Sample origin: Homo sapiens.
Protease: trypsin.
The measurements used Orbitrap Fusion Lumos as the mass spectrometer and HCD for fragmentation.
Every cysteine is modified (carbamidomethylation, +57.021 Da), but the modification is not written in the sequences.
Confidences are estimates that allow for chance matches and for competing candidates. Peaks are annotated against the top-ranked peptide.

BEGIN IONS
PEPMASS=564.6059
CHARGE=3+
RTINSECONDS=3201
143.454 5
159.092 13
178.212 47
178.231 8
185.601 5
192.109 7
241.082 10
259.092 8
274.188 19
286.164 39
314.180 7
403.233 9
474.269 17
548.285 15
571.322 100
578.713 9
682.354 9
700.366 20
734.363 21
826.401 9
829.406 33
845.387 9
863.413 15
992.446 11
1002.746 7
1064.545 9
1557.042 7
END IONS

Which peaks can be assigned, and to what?
mz,ion
274.188,y2
403.233,y3
474.269,y4
571.322,y5
286.164,y5^2
700.366,y6
829.406,y7
314.180,b2
548.285,b4
734.363,b5
863.413,b6
992.446,b7
682.354,y6-18
845.387,b6-18
241.082,internal EE-18
259.092,internal EE
159.092,imm W

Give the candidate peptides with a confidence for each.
{"K(gg)AAYWEEEPAEVR": "99%"}

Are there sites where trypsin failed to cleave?
No, none.